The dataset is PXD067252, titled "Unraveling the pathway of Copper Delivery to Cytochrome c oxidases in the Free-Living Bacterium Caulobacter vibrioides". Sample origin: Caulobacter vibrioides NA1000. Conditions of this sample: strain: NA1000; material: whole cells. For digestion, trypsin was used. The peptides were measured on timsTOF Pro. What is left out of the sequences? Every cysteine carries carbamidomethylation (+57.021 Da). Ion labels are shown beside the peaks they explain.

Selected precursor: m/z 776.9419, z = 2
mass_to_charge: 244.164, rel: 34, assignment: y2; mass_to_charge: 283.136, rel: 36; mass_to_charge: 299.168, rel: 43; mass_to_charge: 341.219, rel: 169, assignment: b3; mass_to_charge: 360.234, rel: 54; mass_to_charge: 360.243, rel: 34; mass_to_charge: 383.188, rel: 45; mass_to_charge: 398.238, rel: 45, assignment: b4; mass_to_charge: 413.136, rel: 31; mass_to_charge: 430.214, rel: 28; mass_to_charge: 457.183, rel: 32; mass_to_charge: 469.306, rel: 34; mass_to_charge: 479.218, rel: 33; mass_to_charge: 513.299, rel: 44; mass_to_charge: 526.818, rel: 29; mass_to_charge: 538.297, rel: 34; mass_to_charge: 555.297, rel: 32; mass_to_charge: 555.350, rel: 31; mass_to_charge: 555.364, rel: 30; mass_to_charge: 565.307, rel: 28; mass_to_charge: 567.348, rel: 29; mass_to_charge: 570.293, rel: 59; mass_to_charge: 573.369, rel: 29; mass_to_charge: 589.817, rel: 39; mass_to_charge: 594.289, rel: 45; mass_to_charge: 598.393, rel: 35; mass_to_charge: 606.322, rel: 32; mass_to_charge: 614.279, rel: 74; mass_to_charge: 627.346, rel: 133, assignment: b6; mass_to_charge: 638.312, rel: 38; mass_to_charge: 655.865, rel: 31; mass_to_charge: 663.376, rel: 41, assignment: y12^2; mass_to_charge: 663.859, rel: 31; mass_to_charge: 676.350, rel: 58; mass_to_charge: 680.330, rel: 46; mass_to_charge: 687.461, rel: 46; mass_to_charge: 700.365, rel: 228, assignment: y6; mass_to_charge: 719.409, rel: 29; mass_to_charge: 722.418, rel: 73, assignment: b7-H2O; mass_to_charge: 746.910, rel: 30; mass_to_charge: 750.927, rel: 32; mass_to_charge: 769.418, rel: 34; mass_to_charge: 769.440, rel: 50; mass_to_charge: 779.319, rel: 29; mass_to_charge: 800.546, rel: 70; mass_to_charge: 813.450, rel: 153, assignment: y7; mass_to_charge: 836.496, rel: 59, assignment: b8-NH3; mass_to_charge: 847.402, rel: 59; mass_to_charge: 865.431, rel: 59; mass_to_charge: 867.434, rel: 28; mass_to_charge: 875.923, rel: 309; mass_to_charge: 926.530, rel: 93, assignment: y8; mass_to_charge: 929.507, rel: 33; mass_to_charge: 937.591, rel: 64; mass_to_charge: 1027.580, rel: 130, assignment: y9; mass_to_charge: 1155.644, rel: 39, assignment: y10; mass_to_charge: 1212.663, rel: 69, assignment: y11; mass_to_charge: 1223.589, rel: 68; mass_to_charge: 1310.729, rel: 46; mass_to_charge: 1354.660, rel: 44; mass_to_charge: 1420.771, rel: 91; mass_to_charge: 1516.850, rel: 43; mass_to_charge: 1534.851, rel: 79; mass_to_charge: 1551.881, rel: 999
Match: INLGQTLINLNDPK (confidence 99%)
Elemental formula: C68H117N19O22; Matched intensity: 27%; Bonds covered: 8 of 13; Precursor neutral mass: 1551.869 Da; Order taken from the database: I1-N2, N9-D12, P13-K14